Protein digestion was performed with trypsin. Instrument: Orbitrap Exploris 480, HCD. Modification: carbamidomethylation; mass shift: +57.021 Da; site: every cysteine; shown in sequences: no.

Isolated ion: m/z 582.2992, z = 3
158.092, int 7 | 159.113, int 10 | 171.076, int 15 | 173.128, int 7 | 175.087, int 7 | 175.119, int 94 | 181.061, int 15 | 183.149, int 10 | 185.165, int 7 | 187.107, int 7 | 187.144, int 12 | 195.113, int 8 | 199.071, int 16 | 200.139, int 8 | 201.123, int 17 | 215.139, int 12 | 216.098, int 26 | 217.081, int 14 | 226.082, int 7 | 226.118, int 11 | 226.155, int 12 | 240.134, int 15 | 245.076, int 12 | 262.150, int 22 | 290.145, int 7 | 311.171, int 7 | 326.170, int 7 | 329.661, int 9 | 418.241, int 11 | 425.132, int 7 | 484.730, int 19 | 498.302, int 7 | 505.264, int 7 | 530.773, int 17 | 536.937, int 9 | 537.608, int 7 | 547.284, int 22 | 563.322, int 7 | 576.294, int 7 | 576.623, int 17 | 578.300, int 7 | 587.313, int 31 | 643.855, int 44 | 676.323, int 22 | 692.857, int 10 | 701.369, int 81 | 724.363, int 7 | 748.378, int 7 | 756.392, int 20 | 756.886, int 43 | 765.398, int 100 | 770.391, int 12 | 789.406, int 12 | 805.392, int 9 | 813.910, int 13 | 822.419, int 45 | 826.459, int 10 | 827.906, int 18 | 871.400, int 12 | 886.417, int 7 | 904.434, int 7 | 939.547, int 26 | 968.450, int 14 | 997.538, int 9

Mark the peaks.
175.119: y1, 290.145: y2, 418.241: y3, 547.284: y4, 676.323: y5, 789.406: y6, 904.434: y7, 530.773: y8++, 587.313: y9++, 643.855: y10++, 701.369: y11++, 765.398: y12++, 822.419: y13++, 216.098: b2, 158.092: y1-NH3, 329.661: y5-H2O++, 886.417: y7-H2O, 692.857: y11-NH3++, 756.392: y12-H2O++, 756.886: y12-NH3++, 813.910: y13-NH3++, 199.071: b2-NH3, 576.294: precursor-H2O+++, 576.623: precursor-NH3+++, 498.302: DLLR internal

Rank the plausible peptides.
{"TNQDLLRDLEEKDR": "99%"}

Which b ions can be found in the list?
b2.

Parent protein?
60 kDa neurofilament protein (Q01240, Doryteuthis pealeii), residues 381 to 394 (other genes whose proteins hold it: 2).

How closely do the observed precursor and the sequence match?
Theoretical m/z = 582.2990, thus error = +0.4 ppm.